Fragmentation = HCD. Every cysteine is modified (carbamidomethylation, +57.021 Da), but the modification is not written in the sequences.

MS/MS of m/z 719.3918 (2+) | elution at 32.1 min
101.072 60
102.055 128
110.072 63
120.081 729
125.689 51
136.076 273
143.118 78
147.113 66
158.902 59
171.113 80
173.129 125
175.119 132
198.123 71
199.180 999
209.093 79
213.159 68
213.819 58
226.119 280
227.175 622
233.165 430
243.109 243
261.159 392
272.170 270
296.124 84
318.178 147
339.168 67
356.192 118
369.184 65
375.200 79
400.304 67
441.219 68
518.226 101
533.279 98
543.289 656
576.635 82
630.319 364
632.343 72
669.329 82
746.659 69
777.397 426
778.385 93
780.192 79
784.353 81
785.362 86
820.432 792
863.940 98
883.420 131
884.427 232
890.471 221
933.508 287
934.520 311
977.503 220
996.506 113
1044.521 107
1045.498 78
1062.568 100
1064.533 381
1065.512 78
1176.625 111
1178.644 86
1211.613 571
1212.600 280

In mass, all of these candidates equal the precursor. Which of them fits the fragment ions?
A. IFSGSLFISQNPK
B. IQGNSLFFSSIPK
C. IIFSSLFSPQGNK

Chosen: C (IIFSSLFSPQGNK).

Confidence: very strong
Peaks accounted for: 147.11 -> y1, 261.16 -> y2, 318.18 -> y3, 543.29 -> y5, 630.32 -> y6, 777.40 -> y7, 890.47 -> y8, 977.50 -> y9, 1064.53 -> y10, 1211.61 -> y11, 227.18 -> b2, 199.18 -> a2, 198.12 -> int. PQ-CO, 226.12 -> int. PQ, 101.07 -> immonium Q, 120.08 -> immonium F